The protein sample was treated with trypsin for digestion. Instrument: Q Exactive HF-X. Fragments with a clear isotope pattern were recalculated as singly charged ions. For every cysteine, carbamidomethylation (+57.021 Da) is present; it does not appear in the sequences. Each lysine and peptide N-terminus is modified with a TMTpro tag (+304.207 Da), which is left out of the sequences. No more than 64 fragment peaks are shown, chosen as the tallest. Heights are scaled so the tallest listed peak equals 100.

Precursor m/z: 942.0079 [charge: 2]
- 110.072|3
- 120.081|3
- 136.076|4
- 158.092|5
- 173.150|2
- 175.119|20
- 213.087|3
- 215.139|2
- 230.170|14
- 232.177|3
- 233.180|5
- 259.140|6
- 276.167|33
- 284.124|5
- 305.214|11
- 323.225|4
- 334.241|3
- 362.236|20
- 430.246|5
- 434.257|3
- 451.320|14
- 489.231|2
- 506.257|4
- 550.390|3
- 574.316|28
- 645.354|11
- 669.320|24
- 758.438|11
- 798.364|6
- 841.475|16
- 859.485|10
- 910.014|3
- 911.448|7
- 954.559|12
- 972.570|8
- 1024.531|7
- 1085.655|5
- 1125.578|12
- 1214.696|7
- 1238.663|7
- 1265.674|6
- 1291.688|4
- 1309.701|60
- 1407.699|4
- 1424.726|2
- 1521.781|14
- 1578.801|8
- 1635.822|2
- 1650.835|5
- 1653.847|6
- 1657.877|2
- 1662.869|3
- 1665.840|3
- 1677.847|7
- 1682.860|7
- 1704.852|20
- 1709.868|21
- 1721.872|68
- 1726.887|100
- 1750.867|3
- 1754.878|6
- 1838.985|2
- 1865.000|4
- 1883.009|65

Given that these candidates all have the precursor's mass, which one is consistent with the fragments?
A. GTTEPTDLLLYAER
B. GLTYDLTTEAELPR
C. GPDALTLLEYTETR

Option C: GPDALTLLEYTETR.

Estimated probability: 99%
Peak annotations: 136.08 is imm(Y), 158.09 is y_1-NH3, 175.12 is y_1, 213.09 is int(PD), 215.14 is int(LT), 259.14 is y_2-NH3, 276.17 is y_2, 284.12 is int(PDA), 305.21 is tag ion, 334.24 is a_1, 362.24 is b_1, 489.23 is y_4-NH3, 506.26 is y_4, 574.32 is b_3, 645.35 is b_4, 669.32 is y_5, 758.44 is b_5, 798.36 is y_6, 841.48 is b_6-H2O, 859.49 is b_6, 911.45 is y_7, 954.56 is b_7-H2O, 972.57 is b_7, 1024.53 is y_8, 1085.66 is b_8, 1125.58 is y_9, 1214.70 is b_9, 1238.66 is y_10, 1291.69 is y_11-H2O, 1309.70 is y_11, 1407.70 is y_12-NH3, 1424.73 is y_12, 1521.78 is y_13, 1883.01 is precursor